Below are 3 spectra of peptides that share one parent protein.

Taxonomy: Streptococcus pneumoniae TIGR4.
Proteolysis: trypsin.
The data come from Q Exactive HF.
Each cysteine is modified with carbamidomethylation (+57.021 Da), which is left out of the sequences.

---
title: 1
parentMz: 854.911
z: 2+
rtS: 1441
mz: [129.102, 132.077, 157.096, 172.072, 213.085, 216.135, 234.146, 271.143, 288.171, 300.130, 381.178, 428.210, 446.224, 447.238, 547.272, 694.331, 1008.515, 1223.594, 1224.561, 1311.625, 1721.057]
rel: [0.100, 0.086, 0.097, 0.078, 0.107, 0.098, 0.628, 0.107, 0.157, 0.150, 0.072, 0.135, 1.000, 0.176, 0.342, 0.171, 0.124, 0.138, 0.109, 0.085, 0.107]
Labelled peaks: 234.146: y2; 446.224: y4; 547.272: y5; 694.331: y6; 1008.515: y9; 1223.594: y11; 157.096: b2; 271.143: b3; 216.135: y2-H2O; 428.210: y4-H2O; 129.102: a2; 172.072: int GN; 213.085: int PD; 300.130: int GNQ
Call: VGNQSSQSVQFTPDSK
Est. probability: 99%

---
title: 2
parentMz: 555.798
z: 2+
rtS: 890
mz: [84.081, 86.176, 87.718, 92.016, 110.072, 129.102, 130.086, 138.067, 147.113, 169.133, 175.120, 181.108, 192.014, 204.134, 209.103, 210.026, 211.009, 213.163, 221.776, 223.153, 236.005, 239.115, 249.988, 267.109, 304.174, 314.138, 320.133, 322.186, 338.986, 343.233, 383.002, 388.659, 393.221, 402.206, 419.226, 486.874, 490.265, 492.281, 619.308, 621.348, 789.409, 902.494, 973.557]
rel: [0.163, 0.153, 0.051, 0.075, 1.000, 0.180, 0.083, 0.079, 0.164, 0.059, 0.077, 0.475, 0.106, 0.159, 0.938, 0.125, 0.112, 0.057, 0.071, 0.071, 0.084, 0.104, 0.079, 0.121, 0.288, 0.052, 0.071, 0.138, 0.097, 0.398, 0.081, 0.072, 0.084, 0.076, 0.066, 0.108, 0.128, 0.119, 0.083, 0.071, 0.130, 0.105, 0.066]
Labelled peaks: 147.113: y1; 204.134: y2; 419.226: y4; 490.265: y5; 619.308: y6; 789.409: y8; 902.494: y9; 209.103: b2; 322.186: b3; 393.221: b4; 129.102: y1-H2O; 130.086: y1-NH3; 304.174: b3-H2O; 181.108: a2; 84.081: K-NH3 immonium; 110.072: H immonium
Call: HAIAVEANTGK
Est. probability: 99%

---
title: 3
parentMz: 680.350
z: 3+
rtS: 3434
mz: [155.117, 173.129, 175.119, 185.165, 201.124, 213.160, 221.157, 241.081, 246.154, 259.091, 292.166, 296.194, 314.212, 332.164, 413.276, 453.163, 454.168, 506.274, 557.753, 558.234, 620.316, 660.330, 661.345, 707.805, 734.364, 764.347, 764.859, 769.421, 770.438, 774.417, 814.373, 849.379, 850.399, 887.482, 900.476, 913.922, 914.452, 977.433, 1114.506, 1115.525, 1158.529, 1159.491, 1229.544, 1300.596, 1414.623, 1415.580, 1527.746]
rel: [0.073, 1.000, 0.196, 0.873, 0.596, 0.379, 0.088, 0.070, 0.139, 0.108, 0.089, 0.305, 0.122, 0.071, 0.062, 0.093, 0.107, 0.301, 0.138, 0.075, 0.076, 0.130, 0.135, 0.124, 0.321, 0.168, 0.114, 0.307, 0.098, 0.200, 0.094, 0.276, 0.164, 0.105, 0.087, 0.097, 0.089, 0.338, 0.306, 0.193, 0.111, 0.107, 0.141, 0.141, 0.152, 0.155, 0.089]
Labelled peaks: 175.119: y1; 246.154: y2; 506.274: y4; 620.316: y5; 734.364: y6; 849.379: y7; 977.433: y8; 1114.506: y9; 557.753: y9++; 1229.544: y10; 1414.623: y12; 707.805: y12++; 764.347: y13++; 213.160: b2; 314.212: b3; 413.276: b4; 296.194: b3-H2O; 185.165: a2; 173.129: int TV-CO; 201.124: int TV
Call: VITVVLNADHQDNNPYAR
Est. probability: 99%

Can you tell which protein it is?
serine-type D-Ala-D-Ala carboxypeptidase (dacA, A0A0H2UPH1).

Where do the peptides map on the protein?
HAIAVEANTGK (31-41), VITVVLNADHQDNNPYAR (261-278), VGNQSSQSVQFTPDSK (334-349).

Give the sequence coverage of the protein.
11%, that is 45 of 413 residues.